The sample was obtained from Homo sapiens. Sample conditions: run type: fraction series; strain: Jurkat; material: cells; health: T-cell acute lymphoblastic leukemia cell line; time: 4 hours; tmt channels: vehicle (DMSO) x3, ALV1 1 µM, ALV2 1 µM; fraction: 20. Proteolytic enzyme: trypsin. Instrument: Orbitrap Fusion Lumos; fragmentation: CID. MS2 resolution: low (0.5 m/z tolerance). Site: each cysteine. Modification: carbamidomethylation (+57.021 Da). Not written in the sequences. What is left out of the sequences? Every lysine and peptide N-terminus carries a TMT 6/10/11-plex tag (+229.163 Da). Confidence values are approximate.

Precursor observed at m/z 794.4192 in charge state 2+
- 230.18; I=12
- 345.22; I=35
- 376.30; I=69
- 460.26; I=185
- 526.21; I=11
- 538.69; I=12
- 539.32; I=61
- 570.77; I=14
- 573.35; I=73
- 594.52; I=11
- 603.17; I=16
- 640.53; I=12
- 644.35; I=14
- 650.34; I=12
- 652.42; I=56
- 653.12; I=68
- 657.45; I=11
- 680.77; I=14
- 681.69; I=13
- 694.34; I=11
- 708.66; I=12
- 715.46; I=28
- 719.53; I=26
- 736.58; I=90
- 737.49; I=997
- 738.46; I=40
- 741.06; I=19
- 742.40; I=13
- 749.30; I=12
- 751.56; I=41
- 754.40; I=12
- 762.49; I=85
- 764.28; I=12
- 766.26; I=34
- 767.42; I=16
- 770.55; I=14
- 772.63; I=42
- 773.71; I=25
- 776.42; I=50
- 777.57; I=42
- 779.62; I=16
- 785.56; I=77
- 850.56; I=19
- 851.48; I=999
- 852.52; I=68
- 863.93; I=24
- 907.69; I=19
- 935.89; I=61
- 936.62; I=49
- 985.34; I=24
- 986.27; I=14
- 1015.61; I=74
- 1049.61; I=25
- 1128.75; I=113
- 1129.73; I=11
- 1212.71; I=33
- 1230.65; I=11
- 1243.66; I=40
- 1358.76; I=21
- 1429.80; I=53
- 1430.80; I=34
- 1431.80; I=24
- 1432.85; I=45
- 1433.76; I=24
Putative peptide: DDIYDPTYK
Certainty: confident
Could also be: none close
Mass error: +0.3 ppm
Bond coverage: 7 of 8
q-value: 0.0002
Protein match: Stearoyl-CoA desaturase (SCD, O00767)
Position in protein: 52-60
Species: Homo sapiens
Precursor neutral mass: 1586.824 Da
Fragment annotation:
* 376.30 = y1
* 539.32 = y2
* 737.49 = y4
* 1015.61 = y6
* 1128.75 = y7
* 1243.66 = y8
* 345.22 = b1
* 460.26 = b2
* 573.35 = b3
* 736.58 = b4
* 851.48 = b5
* 1049.61 = b7
* 1212.71 = b8
* 719.53 = y4-H2O
* 785.56 = parent-H2O^2+
* 738.46 = y4 M+1
* 1129.73 = y7 M+1